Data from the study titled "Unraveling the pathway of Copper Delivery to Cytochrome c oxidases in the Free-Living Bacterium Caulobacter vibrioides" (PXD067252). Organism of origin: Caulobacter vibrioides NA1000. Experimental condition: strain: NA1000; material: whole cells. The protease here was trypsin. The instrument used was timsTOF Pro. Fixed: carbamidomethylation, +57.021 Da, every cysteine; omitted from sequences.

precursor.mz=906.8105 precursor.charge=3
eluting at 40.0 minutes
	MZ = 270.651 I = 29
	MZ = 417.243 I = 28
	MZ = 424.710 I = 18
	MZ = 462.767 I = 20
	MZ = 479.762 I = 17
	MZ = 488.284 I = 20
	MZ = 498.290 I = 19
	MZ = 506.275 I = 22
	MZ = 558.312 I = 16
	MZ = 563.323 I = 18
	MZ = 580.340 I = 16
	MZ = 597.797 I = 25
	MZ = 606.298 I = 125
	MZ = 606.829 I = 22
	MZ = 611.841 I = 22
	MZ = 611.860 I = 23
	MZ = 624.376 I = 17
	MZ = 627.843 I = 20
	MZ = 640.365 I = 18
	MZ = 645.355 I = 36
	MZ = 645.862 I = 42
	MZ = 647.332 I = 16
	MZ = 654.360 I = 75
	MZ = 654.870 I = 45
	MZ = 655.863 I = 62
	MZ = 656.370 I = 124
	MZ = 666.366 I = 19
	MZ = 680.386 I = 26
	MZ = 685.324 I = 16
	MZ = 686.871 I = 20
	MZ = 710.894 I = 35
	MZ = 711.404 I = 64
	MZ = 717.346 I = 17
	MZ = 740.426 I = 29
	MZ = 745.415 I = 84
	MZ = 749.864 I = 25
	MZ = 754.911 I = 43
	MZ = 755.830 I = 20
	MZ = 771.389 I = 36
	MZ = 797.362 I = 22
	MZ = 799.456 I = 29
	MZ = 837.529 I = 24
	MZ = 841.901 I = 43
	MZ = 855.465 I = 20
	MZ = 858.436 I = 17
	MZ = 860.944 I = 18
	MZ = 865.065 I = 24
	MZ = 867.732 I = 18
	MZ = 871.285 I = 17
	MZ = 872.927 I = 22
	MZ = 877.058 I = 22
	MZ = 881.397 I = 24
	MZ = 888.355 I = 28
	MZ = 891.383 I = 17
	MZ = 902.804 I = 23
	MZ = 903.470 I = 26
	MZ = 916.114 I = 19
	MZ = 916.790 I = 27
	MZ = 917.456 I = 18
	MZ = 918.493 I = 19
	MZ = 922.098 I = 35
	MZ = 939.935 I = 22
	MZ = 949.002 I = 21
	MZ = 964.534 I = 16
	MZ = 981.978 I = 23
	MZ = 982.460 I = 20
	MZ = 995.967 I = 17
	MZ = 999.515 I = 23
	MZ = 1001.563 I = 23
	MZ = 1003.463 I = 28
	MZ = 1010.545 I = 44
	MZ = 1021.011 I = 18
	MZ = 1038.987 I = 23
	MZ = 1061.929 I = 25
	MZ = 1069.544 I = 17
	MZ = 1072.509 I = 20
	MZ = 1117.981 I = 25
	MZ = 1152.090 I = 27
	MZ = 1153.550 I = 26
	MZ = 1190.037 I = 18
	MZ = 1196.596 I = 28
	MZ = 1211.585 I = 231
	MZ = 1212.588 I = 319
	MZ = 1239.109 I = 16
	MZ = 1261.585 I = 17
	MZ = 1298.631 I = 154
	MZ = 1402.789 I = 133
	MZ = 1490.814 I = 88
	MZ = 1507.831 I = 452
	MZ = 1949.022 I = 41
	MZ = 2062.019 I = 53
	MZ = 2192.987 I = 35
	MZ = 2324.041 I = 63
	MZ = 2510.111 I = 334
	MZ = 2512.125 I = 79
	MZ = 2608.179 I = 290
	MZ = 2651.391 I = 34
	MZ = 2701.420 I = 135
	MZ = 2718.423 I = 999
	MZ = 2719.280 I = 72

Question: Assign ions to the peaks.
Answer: b_15 = 1507.831; y_11 M+1 = 1212.588; y_11 = 1211.585; y_12 = 1298.631; b_14-18 = 1402.789; y_11^2 = 606.298; y_6 = 656.370; b_15-17 = 1490.814; b_15-18^2 = 745.415; b_13^2 = 654.360; b_10 = 1010.545; b_13-18^2 M+1 = 645.862; b_13-18^2 = 645.355; y_7 = 771.389; b_14^2 = 710.894; y_3 = 417.243; b_6 = 680.386; y_11-17^2 = 597.797; y_14^2 = 749.864; y_9 = 999.515; y_4 = 488.284; internal PLSLS = 498.290; b_5-18 = 563.323; y_21^2 = 1069.544; y_24^2 = 1239.109

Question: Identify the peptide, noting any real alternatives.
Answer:
1) KIAMHVAATSPLSLSPDDLDPAAIER | 0.99

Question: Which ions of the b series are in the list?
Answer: b6, b10, b13, b14 and b15.

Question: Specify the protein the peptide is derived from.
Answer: Elongation factor Ts (tsf, B8GWS2), residues 191 to 216.